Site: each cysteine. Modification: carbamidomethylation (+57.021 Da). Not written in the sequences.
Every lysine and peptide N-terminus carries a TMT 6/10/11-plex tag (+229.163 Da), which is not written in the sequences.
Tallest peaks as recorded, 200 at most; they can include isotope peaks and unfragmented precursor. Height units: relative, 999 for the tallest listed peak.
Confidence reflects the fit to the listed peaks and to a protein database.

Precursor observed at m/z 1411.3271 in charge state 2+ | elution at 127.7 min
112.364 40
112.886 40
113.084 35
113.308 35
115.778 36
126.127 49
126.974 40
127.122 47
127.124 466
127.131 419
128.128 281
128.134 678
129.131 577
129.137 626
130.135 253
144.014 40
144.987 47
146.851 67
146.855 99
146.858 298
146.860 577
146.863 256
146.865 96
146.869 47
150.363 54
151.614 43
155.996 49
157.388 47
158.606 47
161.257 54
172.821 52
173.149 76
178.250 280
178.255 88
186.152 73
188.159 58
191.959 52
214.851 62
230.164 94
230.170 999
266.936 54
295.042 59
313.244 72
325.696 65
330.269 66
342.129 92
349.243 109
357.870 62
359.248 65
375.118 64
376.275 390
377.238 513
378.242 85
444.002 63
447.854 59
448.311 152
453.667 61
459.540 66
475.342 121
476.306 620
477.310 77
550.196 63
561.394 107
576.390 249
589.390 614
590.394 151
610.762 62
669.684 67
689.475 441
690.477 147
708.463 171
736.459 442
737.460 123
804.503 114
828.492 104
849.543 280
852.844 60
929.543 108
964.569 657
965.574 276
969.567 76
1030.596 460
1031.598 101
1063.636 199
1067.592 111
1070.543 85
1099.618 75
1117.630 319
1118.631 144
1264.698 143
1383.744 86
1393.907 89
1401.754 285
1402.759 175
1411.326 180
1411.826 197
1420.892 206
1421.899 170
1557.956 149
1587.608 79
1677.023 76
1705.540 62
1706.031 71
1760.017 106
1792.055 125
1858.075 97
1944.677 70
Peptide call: FVIFLDVKHFSPEDLTVK - very high
Chemical formula: C127[13C]12H216N25[15N]3O33
Monoisotopic mass: 2820.6398 Da
Error: -0.1 ppm
Share of listed intensity explained: 74%
Bonds covered: 16 of 17
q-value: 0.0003
Stretches of unproven order: P12-E13
Assigned peaks:
m/z 126.127: reporter ion
m/z 127.122: reporter ion
m/z 127.124: reporter ion
m/z 127.131: reporter ion
m/z 128.128: reporter ion
m/z 128.134: reporter ion
m/z 129.131: reporter ion
m/z 129.137: reporter ion
m/z 130.135: reporter ion
m/z 230.170: intact tag
m/z 342.129: internal PED
m/z 349.243: a(1)
m/z 359.248: y(1)-NH3
m/z 376.275: y(1)
m/z 377.238: b(1)
m/z 378.242: b(1) isotope
m/z 448.311: a(2)
m/z 475.342: y(2)
m/z 476.306: b(2)
m/z 477.310: b(2) isotope
m/z 561.394: a(3)
m/z 576.390: y(3)
m/z 589.390: b(3)
m/z 590.394: b(3) isotope
m/z 689.475: y(4)
m/z 690.477: y(4) isotope
m/z 708.463: a(4)
m/z 736.459: b(4)
m/z 737.460: b(4) isotope
m/z 804.503: y(5)
m/z 849.543: b(5)
m/z 929.543: y(12) 2+
m/z 964.569: b(6)
m/z 965.574: b(6) isotope
m/z 1030.596: y(7)
m/z 1031.598: y(7) isotope
m/z 1063.636: b(7)
m/z 1099.618: y(8)-H2O
m/z 1117.630: y(8)
m/z 1118.631: y(8) isotope
m/z 1264.698: y(9)
m/z 1383.744: y(10)-H2O
m/z 1401.754: y(10)
m/z 1402.759: y(10) isotope
m/z 1411.326: p 2+
m/z 1411.826: p 2+ isotope
m/z 1420.892: b(8)
m/z 1421.899: b(8) isotope
m/z 1557.956: b(9)
m/z 1792.055: b(11)
m/z 1858.075: y(12)

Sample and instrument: The study covers Homo sapiens and Bos taurus. The study maps C-terminal cyclic imide post-translational modifications in proteins and tests whether the E3 ligase adaptor cereblon recognises them as degrons. Proteomes of tissues (red blood cells, bovine lens) and human cell lines were profiled by TMT-labelled quantitative proteomics to see how cereblon regulates these modifications globally. Sample conditions: material: eye lens; extract: tryptic peptides, high-pH reversed-phase fraction; fraction: 4. Protein cleavage by trypsin. Setup: Orbitrap Fusion Lumos, HCD.